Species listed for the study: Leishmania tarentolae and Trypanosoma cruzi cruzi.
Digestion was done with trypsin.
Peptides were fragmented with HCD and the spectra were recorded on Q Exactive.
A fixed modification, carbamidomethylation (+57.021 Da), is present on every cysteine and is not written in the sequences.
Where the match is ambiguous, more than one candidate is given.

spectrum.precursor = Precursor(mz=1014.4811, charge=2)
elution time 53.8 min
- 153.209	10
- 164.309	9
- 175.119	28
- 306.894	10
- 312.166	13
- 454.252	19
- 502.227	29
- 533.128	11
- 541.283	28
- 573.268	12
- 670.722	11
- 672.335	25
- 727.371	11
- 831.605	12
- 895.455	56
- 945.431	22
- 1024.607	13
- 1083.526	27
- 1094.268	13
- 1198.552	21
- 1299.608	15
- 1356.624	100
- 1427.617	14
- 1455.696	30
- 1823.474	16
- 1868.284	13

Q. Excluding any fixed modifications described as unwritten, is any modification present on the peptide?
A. Modifications to report: none.

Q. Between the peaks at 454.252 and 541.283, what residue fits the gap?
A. The gap equals 87.031 and corresponds to serine (S), which has a residue mass of 87.032.

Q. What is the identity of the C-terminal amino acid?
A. R (arginine).

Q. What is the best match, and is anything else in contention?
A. SGKGGDAVGTDSTPAWSHAAR, very high

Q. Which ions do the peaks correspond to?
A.
y13: 1356.624
y8: 895.455
y14: 1455.696
b6: 502.227
y1: 175.119
y5: 541.283
y10: 1083.526
b8: 672.335
b11: 945.431
y11: 1198.552
y4: 454.252
y12: 1299.608
b4-H2O: 312.166
b7: 573.268
y6: 727.371

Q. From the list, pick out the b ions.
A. b6, b7, b8 and b11.

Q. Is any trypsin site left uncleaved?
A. The enzyme failed to cut after K3, giving a count of 1.

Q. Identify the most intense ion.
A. mz=1356.624; ion=y13; description=the last 13 residues (GTDSTPAWSHAAR), charge 1+